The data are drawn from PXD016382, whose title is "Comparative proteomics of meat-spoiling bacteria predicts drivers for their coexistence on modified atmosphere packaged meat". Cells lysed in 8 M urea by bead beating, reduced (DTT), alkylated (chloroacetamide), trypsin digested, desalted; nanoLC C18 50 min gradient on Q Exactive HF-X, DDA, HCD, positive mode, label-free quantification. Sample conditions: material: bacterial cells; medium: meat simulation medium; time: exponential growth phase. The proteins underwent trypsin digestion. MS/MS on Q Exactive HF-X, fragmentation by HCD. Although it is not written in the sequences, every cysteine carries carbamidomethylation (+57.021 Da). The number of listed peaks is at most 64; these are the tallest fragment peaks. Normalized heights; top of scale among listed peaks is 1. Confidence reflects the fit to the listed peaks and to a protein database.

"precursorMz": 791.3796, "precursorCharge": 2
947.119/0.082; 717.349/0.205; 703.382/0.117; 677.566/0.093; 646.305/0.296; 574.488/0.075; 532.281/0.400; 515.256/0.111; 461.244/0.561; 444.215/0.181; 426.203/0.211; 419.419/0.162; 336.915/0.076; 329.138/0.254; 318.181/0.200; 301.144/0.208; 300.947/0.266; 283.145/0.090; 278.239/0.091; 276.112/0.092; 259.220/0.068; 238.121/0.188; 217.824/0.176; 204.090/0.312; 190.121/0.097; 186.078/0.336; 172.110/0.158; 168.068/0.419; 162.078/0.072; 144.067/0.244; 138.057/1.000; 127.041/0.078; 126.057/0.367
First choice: VTLEM[Oxidation]LSDDTENAK
Conf.: possible
Alternatives: none found
Observed mass: 1580.745 Da
Annotation: {"444.215": "y4-NH3", "461.244": "y4", "703.382": "b6"}